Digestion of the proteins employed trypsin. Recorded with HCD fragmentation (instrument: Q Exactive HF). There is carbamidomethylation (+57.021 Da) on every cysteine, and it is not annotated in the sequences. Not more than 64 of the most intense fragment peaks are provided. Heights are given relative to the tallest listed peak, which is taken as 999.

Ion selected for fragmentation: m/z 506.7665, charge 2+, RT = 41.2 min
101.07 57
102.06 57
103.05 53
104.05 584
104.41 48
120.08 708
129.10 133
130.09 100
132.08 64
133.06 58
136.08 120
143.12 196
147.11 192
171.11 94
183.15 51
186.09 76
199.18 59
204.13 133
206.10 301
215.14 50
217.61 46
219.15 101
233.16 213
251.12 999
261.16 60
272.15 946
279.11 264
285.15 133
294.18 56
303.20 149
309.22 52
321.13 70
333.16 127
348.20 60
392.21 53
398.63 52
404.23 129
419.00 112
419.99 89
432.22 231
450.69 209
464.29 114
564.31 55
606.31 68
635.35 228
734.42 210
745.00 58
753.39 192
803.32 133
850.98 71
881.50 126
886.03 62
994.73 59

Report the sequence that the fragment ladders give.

The precursor ion at m/z 506.7665 carries charge 2+, so its neutral mass is 1011.518 Da.

From a start of water plus a proton (19.018), the y ions read from the C-terminal end:
y1 147.11: +128.09 = K
y2 204.13: +57.02 = G
y3 303.20: +99.07 = V
y5 564.31: +261.11 = a gap consistent with F + N
y6 635.35: +71.04 = A
y7 734.42: +99.07 = V
y8 881.50: +147.08 = F
From the last y ion to the whole peptide (MH+): 131.03 = M

Reading, N- to C-terminus: MFVA(261.11 Da)VGK (unresolved stretches are given as masses).

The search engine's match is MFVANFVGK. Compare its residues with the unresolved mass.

261.11 = NF (calculated 261.111)
Peptide mass: 1011.521 Da (calculated).

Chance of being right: 0.99
Interpreted peaks: y1 147.11 | y2 204.13 | y3 303.20 | y5 564.31 | y6 635.35 | y7 734.42 | y8 881.50 | b2 279.11 | y1-H2O 129.10 | y1-NH3 130.09 | a2 251.12 | internal-VA-CO 143.12 | internal-VA 171.11 | internal-AN 186.09 | internal-VAN 285.15 | internal-ANF 333.16 | internal-FVAN 432.22 | M immonium 104.05 | F immonium 120.08